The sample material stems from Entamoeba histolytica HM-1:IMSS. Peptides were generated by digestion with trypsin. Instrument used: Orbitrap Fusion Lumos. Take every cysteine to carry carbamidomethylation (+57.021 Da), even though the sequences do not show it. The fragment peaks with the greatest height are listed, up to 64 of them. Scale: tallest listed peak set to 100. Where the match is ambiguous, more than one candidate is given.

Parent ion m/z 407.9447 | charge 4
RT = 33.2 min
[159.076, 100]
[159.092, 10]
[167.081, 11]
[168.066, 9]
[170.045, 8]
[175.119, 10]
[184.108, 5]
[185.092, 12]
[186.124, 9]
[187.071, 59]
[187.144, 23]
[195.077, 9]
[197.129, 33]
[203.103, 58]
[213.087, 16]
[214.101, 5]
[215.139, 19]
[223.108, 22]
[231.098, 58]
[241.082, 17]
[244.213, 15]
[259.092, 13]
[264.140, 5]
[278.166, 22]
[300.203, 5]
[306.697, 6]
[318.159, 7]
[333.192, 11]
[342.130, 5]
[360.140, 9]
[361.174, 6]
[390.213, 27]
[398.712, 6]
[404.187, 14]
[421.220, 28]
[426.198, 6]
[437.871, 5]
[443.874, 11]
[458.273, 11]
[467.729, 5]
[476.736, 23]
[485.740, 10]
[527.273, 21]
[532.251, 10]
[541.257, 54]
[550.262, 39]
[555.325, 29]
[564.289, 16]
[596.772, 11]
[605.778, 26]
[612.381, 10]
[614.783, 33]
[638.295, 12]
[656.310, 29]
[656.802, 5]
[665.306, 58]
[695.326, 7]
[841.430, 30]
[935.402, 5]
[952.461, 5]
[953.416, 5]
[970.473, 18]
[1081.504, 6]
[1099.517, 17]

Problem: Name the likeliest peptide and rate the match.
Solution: GEITEEEGKEHGWK, probability 0.99

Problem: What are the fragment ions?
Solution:
mz,ion
159.076,a2+
159.092,W immonium
186.124,int GK
187.071,b2+
187.144,int IT-CO
197.129,int IT-H2O
203.103,int TE-CO
213.087,int TE-H2O
215.139,int IT
231.098,int TE
241.082,int EE-H2O
259.092,int EE
264.140,y4++
333.192,y2+
342.130,int TEE-H2O
360.140,int TEE
390.213,y3+
421.220,y7++
443.874,y11+++
476.736,y8-H2O++
485.740,y8++
527.273,y4+
541.257,y9-H2O++
550.262,y9++
605.778,y10-H2O++
614.783,y10++
656.310,y5+
665.306,y11++
841.430,y7+
952.461,y8-H2O+
970.473,y8+
1081.504,y9-H2O+
1099.517,y9+

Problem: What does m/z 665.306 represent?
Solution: The ion observed at m/z 665.306 is y11++. It represents the last 11 residues (TEEEGKEHGWK), charge 2+.

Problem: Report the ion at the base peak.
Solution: The ion at m/z 159.076 is a2+, corresponding to the first 2 residues (GE), charge 1+, minus CO.